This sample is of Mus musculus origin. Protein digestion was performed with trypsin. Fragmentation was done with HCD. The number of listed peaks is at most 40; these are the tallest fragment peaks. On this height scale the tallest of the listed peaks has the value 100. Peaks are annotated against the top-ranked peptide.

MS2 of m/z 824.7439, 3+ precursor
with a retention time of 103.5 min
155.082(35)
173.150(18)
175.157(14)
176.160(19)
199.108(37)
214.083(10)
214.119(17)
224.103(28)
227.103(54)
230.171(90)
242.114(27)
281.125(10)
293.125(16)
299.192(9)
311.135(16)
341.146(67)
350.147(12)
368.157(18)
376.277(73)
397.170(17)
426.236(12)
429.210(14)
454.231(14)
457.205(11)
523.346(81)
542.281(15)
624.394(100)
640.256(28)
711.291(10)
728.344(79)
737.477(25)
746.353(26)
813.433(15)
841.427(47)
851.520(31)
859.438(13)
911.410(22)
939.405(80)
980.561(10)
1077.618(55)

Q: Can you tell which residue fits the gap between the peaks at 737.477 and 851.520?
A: Difference 114.043, in line with asparagine (N) (residue mass 114.043).

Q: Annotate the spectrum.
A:
155.082 → internal PG
199.108 → internal PE-CO
224.103 → internal PGS-H2O
227.103 → internal PE
230.171 → tag ion
242.114 → internal PGS
341.146 → internal PEN
376.277 → y1+
397.170 → b1+
454.231 → internal PENL
457.205 → internal PGSSGA
523.346 → y2+
542.281 → b3-H3PO4+
624.394 → y3+
640.256 → b3+
711.291 → b4+
728.344 → b5-H3PO4+
737.477 → y4+
841.427 → b6-H3PO4+
851.520 → y5+
911.410 → a6+
939.405 → b6+
980.561 → y6+
1077.618 → y7+

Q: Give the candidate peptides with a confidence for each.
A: [TMT6plex]-S[Phospho]QDADLPGSSGAPENLTFK[TMT6plex] (confident, 99%)

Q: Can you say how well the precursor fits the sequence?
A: Computed m/z 824.7402, giving +4.5 ppm error.

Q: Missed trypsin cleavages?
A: Zero.